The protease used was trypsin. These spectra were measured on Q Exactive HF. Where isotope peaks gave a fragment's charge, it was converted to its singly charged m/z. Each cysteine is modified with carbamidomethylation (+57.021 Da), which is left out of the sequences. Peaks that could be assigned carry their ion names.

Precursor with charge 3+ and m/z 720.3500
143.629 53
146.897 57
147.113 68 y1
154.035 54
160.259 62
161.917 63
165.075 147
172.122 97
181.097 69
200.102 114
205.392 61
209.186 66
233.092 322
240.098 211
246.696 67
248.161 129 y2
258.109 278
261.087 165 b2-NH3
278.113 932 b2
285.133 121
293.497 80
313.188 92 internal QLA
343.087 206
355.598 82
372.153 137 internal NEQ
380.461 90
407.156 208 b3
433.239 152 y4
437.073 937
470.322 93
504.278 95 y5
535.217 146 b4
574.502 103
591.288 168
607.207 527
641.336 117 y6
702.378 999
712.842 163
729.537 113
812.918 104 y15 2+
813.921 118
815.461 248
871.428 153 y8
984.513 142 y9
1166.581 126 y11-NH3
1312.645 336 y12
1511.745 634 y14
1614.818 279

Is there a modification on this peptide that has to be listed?
No reportable modification.

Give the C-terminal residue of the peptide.
K = lysine.

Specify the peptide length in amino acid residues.
19 residues long.

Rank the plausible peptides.
YNEQLAQEQALTEHANATK (confidence 0.99)

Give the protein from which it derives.
Condensin-2 complex subunit D3 (Ncapd3, Q6ZQK0), residues 1253 to 1271.

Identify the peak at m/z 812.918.
The peak at m/z 812.918 is y15 2+: the last 15 residues (LAQEQALTEHANATK), charge 2+.